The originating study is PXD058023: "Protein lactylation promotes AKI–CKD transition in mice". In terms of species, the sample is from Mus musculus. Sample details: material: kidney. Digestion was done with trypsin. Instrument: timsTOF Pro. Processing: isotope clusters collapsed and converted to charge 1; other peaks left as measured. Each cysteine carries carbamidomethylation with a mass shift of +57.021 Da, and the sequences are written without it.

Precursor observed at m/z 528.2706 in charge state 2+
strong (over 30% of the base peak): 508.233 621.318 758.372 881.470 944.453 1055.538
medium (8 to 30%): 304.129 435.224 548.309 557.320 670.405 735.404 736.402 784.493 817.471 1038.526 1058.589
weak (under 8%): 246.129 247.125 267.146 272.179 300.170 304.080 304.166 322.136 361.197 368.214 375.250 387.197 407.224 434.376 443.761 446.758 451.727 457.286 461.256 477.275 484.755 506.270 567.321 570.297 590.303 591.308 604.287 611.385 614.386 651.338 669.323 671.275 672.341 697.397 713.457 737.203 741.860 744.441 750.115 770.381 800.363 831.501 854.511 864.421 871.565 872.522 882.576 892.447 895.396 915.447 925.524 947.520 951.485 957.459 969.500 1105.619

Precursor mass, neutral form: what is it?
It comes to 1054.527 Da, via (m/z − 1.00728) × 2.

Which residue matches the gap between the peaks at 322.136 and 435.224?
Subtraction gives 113.088, which matches the residue mass of leucine or isoleucine (L/I) (113.084).

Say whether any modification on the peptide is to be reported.
Yes, this peptide has oxidation on M6.

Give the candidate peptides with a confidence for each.
SSFLIM[Oxidation]WR
Est. probability: 99%
Alternatives: n/a

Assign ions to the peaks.
mz,ion
621.32,y4+
881.47,y6+
508.23,y3+
1055.54,precursor+
304.13,b3-H2O+
435.22,b4+
817.47,y6-CH4SO+
670.41,y5-CH4SO+
548.31,b5+
557.32,y4-CH4SO+
361.20,y2+
322.14,b3+
484.76,y7++
604.29,y4-NH3+